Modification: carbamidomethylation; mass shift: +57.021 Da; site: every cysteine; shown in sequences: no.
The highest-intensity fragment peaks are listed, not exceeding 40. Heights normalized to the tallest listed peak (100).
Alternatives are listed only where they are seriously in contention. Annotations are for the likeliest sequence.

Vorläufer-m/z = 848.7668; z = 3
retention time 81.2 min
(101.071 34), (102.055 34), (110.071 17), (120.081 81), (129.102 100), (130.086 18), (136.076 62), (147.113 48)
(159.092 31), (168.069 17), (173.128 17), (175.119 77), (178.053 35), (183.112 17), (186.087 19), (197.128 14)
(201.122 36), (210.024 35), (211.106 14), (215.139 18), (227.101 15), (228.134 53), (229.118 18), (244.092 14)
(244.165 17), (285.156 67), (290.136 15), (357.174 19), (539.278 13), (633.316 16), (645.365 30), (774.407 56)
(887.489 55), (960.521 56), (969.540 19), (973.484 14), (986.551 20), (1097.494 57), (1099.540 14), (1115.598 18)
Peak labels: y1 175.119, y5 645.365, y6 774.407, y7 887.489, y8 986.551, y9 1115.598, b2 228.134, b3 357.174, y8-NH3 969.540, b2-NH3 211.106, immonium Q 101.071, immonium E 102.055
Proposed peptide: LNEELKVDEETQEVLENLKDR isolated at M+1
Confidence: 85%
Next best: none of these [15%]
PTMs: none
Molecular formula: C107H179N29O42
Calculated mass: 2542.2762 Da
Matched intensity: 33%
Bonds covered: 8 of 20
From protein: 45 kDa calcium-binding protein (SDF4, Q9BRK5)
Residues: 183-203
Species: Homo sapiens
Stretches of unproven order: L1-N2, E4-Q12, N17-D20

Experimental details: The specimen is from Homo sapiens. Recorded for this sample: material: colon tissue; method: LC-MS/MS, Q Exactive HF. Proteins were cut into peptides with trypsin. How were the ions fragmented? By HCD.